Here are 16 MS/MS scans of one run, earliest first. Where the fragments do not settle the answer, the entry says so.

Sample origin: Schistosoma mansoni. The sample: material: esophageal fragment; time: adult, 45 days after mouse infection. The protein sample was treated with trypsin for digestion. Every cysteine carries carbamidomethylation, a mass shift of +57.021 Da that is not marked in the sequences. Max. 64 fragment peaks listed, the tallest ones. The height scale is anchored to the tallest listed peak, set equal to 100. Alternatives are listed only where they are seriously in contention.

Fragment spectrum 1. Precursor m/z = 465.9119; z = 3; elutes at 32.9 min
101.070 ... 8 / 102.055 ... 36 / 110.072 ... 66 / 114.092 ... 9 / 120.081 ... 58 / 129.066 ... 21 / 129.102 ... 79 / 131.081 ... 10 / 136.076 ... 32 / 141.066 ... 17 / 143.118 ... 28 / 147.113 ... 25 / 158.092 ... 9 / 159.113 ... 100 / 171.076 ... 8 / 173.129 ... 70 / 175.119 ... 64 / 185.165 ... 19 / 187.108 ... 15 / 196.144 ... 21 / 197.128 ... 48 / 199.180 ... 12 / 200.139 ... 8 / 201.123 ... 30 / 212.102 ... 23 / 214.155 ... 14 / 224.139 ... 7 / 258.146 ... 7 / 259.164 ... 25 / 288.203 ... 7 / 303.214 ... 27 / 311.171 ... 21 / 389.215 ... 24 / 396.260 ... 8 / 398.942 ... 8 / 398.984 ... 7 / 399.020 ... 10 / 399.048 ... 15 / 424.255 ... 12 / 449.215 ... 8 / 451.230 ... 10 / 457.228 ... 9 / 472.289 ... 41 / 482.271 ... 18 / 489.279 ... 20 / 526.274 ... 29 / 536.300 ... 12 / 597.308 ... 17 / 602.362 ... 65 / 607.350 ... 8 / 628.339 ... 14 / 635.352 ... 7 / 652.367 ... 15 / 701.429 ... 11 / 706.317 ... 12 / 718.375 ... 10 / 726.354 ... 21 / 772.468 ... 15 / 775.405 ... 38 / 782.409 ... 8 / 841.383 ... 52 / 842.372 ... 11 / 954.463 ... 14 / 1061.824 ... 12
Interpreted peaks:
147.113 y1
389.215 y3
526.274 y4
597.308 y5
726.354 y6
841.383 y7
954.463 y8
129.102 y1-H2O
258.146 y2-NH3
224.139 b2-H2O
311.171 b3-H2O
424.255 b4-H2O
652.367 b6-H2O
101.070 a1
214.155 a2
102.055 immonium E
110.072 immonium H
Candidate sequences: {"QLSIIDEAHNQK": "confident"}
Taxon: Schistosoma mansoni
Another precursor seems to contribute: GTAVISNLR/2 at m/z 465.77, with y1 175.119, y2 288.203, y4 489.279, y5 602.362, y6 701.429, y7 772.468

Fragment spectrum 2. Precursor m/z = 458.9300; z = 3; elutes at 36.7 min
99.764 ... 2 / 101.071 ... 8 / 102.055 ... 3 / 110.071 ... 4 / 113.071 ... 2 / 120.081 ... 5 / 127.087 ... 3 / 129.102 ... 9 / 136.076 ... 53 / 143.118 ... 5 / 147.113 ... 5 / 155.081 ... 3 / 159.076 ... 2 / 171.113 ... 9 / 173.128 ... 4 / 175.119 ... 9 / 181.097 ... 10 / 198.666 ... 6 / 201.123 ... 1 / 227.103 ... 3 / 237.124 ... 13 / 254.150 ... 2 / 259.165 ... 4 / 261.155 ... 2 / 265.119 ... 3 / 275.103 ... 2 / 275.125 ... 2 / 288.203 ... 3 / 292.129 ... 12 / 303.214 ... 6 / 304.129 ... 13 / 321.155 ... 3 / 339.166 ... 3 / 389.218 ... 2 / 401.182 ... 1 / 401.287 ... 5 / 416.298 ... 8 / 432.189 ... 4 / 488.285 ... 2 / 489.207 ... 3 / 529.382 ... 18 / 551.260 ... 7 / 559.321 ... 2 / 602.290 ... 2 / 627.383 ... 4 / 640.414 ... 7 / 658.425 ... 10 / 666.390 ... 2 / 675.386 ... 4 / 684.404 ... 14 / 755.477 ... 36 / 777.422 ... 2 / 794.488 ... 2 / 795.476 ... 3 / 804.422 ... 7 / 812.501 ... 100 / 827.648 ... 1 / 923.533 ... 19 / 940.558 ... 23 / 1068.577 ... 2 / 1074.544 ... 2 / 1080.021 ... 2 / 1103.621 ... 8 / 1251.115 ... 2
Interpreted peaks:
147.113 y1
303.214 y2
416.298 y3
529.382 y4
658.425 y5
755.477 y6
812.501 y7
940.558 y8
1103.621 y9
171.113 b2
129.102 y1-H2O
640.414 y5-H2O
794.488 y7-H2O
795.476 y7-NH3
923.533 y8-NH3
254.150 b3-H2O
602.290 b6-H2O
143.118 a2
127.087 internal GP-CO
155.081 internal GP
159.076 internal GT
227.103 internal PE
237.124 internal TY-CO
265.119 internal TY
292.129 internal YQ
101.071 immonium Q
102.055 immonium E
136.076 immonium Y
Candidate sequences: {"IGTYQGPELIRK": "confident"}
Taxon: Schistosoma mansoni

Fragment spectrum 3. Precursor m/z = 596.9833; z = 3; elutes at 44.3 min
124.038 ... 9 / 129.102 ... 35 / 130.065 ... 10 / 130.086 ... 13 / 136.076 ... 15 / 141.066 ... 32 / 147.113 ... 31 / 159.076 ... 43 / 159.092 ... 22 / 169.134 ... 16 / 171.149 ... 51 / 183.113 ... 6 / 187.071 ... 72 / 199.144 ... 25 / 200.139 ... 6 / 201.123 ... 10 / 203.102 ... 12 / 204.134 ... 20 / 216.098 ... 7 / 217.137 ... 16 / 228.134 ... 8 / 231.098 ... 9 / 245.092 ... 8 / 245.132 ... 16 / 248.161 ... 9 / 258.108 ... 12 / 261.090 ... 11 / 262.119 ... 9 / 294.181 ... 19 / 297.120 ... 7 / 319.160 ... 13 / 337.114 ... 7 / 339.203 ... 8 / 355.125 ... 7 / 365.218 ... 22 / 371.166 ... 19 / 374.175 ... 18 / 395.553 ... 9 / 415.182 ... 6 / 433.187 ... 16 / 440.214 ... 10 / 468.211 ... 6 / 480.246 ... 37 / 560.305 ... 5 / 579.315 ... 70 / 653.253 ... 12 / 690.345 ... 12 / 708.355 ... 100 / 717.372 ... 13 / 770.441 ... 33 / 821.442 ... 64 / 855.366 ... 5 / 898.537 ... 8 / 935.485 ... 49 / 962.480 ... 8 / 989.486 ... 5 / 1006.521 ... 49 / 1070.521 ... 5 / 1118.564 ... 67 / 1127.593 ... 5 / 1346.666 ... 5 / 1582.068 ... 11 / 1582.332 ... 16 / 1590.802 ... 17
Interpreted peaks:
147.113 y1
248.161 y2
1118.564 y9
1346.666 y11
1590.802 y13
199.144 b2
129.102 y1-H2O
130.086 y1-NH3
171.149 a2
Candidate sequences: {"VVLMEVPSRQELCTK": "fairly confident"}
Taxon: Schistosoma mansoni
Another precursor seems to contribute: FNWSQNDKPIQIDGK/3 at m/z 597.30, with y2 204.134, b2 262.119, y3 319.160, y5 560.305, y7 770.441, y8 898.537

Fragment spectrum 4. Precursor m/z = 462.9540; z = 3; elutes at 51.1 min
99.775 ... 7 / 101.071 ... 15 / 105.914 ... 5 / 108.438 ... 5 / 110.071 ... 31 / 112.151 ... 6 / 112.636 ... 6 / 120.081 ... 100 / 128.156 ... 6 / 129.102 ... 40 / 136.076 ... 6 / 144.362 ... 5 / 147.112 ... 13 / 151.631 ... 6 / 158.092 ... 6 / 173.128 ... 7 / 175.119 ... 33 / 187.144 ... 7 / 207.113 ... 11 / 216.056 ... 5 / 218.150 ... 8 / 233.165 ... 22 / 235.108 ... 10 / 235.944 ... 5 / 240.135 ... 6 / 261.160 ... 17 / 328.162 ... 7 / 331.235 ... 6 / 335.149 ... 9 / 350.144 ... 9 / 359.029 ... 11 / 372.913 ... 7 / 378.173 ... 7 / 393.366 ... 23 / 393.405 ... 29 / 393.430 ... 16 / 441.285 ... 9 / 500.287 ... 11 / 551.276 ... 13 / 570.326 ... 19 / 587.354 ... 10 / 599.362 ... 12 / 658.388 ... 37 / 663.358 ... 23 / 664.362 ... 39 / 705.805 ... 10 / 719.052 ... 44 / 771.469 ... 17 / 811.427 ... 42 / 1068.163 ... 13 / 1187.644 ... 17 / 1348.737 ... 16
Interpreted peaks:
147.112 y1
218.150 y2
331.235 y3
587.354 y5
658.388 y6
771.469 y7
129.102 y1-H2O
441.285 y4-H2O
570.326 y5-NH3
240.135 b2-NH3
120.081 b2-H2O++
500.287 b4-NH3
599.362 b5-NH3
101.071 a1
328.162 internal AQQ
Candidate sequences: {"QKIFVLAQQLAK": "confident"}

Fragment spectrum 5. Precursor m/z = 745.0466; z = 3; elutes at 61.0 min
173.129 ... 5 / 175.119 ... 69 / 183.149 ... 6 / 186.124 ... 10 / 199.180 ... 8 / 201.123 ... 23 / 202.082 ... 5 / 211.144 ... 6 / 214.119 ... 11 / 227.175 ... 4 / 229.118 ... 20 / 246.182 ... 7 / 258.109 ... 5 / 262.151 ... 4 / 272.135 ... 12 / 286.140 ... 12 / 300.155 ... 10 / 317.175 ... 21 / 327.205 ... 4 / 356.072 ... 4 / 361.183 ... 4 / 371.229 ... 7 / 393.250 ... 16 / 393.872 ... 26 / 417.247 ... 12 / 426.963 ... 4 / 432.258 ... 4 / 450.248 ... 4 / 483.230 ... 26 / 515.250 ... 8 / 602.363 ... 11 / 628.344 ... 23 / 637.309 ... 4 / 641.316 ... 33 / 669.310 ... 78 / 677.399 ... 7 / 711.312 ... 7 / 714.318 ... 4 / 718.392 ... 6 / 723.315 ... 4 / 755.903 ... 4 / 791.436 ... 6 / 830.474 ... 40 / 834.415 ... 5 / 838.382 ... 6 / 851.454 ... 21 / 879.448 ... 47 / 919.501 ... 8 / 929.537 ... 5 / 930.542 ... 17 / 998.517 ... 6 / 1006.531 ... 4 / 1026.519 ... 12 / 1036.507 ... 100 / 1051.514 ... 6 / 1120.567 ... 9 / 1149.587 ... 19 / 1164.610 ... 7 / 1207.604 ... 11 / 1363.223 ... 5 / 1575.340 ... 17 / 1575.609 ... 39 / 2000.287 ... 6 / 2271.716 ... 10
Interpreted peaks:
246.182 y2
393.250 y3
677.399 y6
791.436 y7
919.501 y8
1006.531 y9
1120.567 y10
1207.604 y11
272.135 b2
483.230 b4
669.310 b5
879.448 b7
1026.519 b8
641.316 a5
851.454 a7
998.517 a8
417.247 internal GIFV
Candidate sequences: {"RDPNWPLFSNSQNNGIFVK": "confident"}
Taxon: Schistosoma mansoni
Another precursor seems to contribute: VEGIVEAANSLLPSYAADKER/3 at m/z 744.72, with y1 175.119, b2 229.118, b3 286.140, y3 432.258, y9 1036.507, y10 1149.587

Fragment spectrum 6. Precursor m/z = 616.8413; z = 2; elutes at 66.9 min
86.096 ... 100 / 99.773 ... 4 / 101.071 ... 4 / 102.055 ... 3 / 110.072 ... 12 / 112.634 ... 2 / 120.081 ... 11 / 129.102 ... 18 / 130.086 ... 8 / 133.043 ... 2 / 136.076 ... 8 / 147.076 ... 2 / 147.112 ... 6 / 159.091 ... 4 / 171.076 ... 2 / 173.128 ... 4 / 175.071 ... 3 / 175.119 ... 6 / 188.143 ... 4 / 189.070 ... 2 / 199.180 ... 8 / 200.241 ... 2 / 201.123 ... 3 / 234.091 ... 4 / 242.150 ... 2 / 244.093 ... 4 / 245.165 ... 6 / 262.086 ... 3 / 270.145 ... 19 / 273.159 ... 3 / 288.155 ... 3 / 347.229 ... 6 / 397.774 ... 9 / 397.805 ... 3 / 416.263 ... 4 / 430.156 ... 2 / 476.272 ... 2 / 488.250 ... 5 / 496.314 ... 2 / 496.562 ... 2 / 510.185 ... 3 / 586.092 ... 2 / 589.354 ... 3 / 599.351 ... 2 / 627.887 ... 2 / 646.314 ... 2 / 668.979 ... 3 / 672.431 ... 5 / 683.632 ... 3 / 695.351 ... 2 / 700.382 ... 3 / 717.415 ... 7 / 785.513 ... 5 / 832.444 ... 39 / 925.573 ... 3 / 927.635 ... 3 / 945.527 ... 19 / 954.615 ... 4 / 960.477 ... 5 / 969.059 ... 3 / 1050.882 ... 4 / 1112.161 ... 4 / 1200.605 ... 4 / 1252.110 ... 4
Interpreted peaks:
147.112 y1
347.229 y3
476.272 y4
589.354 y5
717.415 y6
832.444 y7
945.527 y8
175.071 b2
288.155 b3
129.102 y1-H2O
130.086 y1-NH3
700.382 y6-NH3
270.145 b3-H2O
147.076 a2
173.128 internal SL-CO
201.123 internal SL
242.150 internal QL
244.093 internal DQ
86.096 immonium L/I
101.071 immonium Q
102.055 immonium E
Candidate sequences: {"SSLLDQLESLK": "confident"}
Taxon: Schistosoma mansoni

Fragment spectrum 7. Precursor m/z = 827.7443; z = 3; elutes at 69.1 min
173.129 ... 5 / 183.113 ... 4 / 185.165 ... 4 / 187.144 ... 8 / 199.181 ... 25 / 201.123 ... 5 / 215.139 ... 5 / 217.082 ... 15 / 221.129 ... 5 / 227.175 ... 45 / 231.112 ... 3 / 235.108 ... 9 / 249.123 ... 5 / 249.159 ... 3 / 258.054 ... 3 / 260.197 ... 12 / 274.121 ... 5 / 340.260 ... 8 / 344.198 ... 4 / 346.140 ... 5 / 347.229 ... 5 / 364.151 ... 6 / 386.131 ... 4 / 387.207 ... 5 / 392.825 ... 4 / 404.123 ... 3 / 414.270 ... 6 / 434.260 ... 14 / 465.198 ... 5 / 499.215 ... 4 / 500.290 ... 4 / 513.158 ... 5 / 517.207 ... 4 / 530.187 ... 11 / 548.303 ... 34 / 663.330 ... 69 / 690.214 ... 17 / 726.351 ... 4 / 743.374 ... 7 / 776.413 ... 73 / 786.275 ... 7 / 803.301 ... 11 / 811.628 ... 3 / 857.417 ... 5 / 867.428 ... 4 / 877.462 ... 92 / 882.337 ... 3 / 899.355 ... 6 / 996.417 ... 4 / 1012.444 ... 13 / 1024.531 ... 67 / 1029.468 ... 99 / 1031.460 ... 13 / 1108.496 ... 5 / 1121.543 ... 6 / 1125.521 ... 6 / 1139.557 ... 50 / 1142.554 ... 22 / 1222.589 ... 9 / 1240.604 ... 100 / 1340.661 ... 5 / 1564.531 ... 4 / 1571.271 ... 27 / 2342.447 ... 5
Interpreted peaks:
260.197 y2
347.229 y3
434.260 y4
548.303 y5
663.330 y6
776.413 y7
877.462 y8
1024.531 y9
1139.557 y10
1240.604 y11
227.175 b2
340.260 b3
500.290 b4
743.374 b6
857.417 b7
1029.468 b9
1142.554 b10
1121.543 y10-H2O
1222.589 y11-H2O
726.351 b6-NH3
1012.444 b9-NH3
1125.521 b10-NH3
199.181 a2
173.129 internal VT-CO
183.113 internal VT-H2O
187.144 internal TL-CO
201.123 internal VT
215.139 internal TL
217.082 internal TD
221.129 internal FT-CO
231.112 internal FT-H2O
249.123 internal FT
274.121 internal IC
346.140 internal TDF-H2O
364.151 internal TDF
387.207 internal LIC
404.123 internal CNE
465.198 internal TDFT
517.207 internal ICNE
Candidate sequences: {"ILICNENGDLVTDFTLDNSSIK": "confident"}

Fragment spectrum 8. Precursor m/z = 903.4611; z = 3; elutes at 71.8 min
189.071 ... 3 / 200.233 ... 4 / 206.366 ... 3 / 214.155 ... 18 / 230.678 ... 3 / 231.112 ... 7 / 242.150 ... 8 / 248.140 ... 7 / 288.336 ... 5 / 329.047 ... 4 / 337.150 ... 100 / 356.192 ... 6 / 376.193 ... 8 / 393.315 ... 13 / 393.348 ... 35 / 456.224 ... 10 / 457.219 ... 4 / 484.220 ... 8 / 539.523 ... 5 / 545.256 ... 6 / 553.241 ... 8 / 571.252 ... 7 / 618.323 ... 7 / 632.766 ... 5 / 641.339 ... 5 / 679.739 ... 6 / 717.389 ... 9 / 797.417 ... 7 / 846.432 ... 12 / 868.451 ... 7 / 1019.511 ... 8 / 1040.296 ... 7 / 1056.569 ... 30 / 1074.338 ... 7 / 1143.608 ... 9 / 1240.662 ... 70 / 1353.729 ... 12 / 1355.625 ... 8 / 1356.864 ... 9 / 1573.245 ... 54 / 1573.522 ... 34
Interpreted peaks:
376.193 y3
618.323 y5
717.389 y6
846.432 y7
1056.569 y9
1143.608 y10
1240.662 y11
1353.729 y12
337.150 b3
484.220 b4
571.252 b5
1355.625 b12
553.241 b5-H2O
456.224 a4
457.219 internal NADR
Candidate sequences: {"(-17.03)-QPQFSQSINADRLPSPIEVIESNR": "fairly confident"}
Taxon: Schistosoma mansoni

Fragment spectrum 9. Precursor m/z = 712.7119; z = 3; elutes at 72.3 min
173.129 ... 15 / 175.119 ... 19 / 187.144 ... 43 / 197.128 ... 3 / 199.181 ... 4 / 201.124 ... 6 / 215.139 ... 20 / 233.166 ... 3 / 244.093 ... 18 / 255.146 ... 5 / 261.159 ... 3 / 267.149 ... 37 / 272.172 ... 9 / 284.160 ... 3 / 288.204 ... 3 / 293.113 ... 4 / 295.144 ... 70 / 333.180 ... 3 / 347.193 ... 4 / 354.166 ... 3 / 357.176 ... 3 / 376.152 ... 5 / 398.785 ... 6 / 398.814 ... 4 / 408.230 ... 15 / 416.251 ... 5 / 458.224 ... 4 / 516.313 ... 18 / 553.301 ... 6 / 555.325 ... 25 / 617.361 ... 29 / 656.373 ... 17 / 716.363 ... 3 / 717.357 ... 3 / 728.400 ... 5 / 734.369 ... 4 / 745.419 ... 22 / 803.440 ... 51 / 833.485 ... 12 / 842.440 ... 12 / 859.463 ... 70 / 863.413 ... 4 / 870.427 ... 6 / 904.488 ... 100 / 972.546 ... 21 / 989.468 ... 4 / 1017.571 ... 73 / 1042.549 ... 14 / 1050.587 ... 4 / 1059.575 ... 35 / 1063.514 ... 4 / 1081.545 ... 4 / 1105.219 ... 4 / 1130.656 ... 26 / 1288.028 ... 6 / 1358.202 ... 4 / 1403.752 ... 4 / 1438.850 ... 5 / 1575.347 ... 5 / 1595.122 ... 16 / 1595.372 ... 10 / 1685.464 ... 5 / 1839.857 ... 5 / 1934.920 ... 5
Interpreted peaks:
175.119 y1
516.313 y4
617.361 y5
745.419 y6
859.463 y7
972.546 y8
1059.575 y9
215.139 b2
458.224 b4
734.369 b6
863.413 b7
728.400 y6-NH3
842.440 y7-NH3
1042.549 y9-NH3
197.128 b2-H2O
553.301 b5-H2O
716.363 b6-H2O
187.144 a2
357.176 internal LDQ
Candidate sequences: {"TLDQIYETLSINQTVLER": "confident"}
Taxon: Schistosoma mansoni
Another precursor seems to contribute: FFIITFTPSVPR/2 at m/z 712.90, with y2 272.172, b2 295.144, b3 408.230, y5 555.325, y6 656.373, y7 803.440, y8 904.488, y9 1017.571, y10 1130.656

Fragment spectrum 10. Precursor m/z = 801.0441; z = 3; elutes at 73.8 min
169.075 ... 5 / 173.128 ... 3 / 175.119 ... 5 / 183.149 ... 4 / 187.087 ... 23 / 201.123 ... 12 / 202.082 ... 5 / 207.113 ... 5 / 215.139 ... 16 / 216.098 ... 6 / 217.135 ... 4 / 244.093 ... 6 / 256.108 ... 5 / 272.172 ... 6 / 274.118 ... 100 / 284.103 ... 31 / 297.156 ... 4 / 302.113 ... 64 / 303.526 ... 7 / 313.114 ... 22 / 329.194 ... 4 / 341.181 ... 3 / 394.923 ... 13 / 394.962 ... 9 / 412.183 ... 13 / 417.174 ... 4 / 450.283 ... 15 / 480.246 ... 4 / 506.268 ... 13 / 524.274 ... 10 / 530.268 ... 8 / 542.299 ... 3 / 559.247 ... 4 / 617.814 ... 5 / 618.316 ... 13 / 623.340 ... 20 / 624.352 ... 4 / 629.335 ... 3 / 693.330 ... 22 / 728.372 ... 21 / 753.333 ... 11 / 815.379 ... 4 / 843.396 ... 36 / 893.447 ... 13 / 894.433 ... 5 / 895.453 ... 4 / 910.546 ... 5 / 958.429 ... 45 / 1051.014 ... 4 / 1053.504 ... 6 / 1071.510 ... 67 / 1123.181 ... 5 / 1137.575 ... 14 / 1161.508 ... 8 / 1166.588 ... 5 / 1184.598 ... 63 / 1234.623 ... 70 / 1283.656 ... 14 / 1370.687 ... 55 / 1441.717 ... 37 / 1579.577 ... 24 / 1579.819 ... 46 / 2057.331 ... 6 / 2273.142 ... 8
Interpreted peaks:
450.283 y3
728.372 y5
843.396 y6
958.429 y7
1071.510 y8
1184.598 y9
1283.656 y10
1370.687 y11
1441.717 y12
893.447 y15++
302.113 b2
217.135 y3-NH3++
1053.504 y8-H2O
1166.588 y9-H2O
284.103 b2-H2O
274.118 a2
173.128 internal LS-CO
201.123 internal LS
202.082 internal SN
216.098 internal NT
244.093 internal NE
417.174 internal SNTN
Candidate sequences: {"DWLSNTNEASVLLDDYDRFK": "fairly confident"}
Taxon: Schistosoma mansoni

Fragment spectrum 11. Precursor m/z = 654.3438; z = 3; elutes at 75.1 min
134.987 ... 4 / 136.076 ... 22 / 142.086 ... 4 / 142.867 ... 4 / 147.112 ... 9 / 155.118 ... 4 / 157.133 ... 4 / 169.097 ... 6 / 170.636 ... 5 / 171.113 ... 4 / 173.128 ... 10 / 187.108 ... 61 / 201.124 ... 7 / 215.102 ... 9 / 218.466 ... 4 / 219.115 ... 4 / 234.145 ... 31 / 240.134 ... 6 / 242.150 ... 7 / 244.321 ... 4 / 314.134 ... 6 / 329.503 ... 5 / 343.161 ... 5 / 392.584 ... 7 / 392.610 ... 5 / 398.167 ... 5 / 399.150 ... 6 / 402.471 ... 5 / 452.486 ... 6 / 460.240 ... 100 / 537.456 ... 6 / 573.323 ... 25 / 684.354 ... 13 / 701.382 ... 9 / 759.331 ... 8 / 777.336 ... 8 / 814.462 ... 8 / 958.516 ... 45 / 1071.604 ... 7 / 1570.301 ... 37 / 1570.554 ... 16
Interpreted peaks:
147.112 y1
234.145 y2
460.240 y4
573.323 y5
701.382 y6
814.462 y7
958.516 y9
1071.604 y10
215.102 b2
343.161 b3
777.336 b7
684.354 y6-NH3
759.331 b7-H2O
187.108 a2
171.113 internal LG
173.128 internal SI-CO
201.124 internal SI
242.150 internal IQ
314.134 internal PES
Candidate sequences: {"DVQTDAFLLGSIQLPESK": "confident"}

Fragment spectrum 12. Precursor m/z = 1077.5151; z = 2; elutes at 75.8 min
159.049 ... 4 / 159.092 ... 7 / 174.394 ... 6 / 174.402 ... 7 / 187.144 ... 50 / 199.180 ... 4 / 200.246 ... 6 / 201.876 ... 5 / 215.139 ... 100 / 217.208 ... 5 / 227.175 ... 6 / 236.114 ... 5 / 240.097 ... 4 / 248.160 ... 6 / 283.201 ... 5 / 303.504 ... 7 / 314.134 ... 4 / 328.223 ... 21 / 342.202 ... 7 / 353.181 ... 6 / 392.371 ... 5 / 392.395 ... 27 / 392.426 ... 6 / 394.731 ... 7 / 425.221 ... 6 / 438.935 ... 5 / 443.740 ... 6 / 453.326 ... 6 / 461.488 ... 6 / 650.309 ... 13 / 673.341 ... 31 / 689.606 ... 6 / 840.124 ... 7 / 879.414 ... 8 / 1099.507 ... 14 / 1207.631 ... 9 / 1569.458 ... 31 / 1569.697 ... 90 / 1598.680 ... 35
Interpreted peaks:
650.309 y4
879.414 y6
1099.507 y8
1598.680 y13
215.139 b2
328.223 b3
187.144 a2
199.180 internal LI-CO
227.175 internal LI
314.134 internal DPT
342.202 internal ILD
159.092 immonium W
Candidate sequences: {"TLILDPTDGEGYTQWWMK": "fairly confident"}

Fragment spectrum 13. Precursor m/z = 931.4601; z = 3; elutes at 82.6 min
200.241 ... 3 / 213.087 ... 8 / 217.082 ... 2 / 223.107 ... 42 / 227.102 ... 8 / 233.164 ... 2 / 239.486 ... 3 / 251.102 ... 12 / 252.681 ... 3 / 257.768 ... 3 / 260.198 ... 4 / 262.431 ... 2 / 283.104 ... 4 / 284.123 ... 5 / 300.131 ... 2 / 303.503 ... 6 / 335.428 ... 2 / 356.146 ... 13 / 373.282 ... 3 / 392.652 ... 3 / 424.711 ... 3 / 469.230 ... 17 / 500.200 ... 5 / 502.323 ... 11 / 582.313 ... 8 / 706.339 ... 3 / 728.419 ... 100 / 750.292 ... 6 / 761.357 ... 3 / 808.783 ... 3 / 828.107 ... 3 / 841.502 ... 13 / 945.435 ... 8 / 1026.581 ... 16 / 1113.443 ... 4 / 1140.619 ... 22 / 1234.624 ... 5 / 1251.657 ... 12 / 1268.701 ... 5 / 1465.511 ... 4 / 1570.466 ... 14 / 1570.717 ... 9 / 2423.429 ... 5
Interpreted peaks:
260.198 y2
373.282 y3
502.323 y4
728.419 y6
841.502 y7
1026.581 y9
1140.619 y10
251.102 b2
750.292 b7
1113.443 b10
1251.657 y11-NH3
223.107 a2
213.087 internal DP
217.082 internal TD
227.102 internal PE
284.123 internal PDA
300.131 internal QNG
356.146 internal PEE
469.230 internal IPEE
500.200 internal PDASE
582.313 internal PEELL
Candidate sequences: {"SYTDPDASEFLNAIQNGQIPEELLK": "fairly confident"}
Taxon: Schistosoma mansoni

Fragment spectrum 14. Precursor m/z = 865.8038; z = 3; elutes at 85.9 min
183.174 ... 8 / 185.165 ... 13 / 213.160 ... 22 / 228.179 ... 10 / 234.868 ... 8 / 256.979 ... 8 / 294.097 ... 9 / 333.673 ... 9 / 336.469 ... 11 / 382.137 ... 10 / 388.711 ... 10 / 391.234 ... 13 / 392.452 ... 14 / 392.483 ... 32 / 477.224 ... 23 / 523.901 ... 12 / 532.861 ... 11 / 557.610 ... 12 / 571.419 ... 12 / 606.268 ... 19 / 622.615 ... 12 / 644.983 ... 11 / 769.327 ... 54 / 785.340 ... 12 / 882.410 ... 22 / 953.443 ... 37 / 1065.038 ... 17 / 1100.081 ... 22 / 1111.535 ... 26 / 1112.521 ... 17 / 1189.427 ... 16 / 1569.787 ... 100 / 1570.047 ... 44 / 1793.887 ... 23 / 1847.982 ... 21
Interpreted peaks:
477.224 y4
606.268 y5
769.327 y6
882.410 y7
953.443 y8
1111.535 y10
213.160 b2
185.165 a2
391.234 internal PPPV
Candidate sequences: {"LVLSPPPVPLSLEAASAAIYEAACR": "fairly confident"}

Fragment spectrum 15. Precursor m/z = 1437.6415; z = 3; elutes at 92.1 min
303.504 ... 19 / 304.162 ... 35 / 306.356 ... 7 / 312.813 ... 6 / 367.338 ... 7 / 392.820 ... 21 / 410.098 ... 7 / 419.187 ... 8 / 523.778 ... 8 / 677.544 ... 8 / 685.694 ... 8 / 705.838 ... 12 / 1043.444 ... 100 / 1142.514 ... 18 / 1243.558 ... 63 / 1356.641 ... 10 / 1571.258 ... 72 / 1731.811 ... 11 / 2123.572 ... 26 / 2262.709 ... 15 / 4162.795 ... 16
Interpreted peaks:
304.162 y2
419.187 y3
1043.444 y8
1142.514 y9
1243.558 y10
1356.641 y11
Candidate sequences: {"AICQPDEGIFLDYSGQDLETEESDELLTVSNEFFDER": "tentative"}

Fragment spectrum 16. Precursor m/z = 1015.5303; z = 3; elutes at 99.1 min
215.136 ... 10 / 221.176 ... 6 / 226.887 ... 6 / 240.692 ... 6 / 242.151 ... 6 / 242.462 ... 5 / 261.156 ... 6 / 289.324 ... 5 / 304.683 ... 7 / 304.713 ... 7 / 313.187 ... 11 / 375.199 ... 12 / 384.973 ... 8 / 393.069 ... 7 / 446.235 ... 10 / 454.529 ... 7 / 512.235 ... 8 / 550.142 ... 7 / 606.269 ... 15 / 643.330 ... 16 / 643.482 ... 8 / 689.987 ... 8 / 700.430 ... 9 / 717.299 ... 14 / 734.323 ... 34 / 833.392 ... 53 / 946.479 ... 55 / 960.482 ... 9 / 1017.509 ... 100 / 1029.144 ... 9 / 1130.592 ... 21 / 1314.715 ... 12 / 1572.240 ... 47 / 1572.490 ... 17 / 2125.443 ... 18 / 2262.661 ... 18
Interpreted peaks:
261.156 y2
375.199 y3
446.235 y4
606.269 y5
734.323 y6
833.392 y7
946.479 y8
1017.509 y9
1130.592 y10
1314.715 y12
215.136 b2
643.330 b6
717.299 y6-NH3
512.235 b5-H2O
242.151 internal LQ
313.187 internal LQA
Candidate sequences: {"TLEDALKSEMSGNLLQALLAIVQCANNK": "fairly confident"}
Taxon: Schistosoma mansoni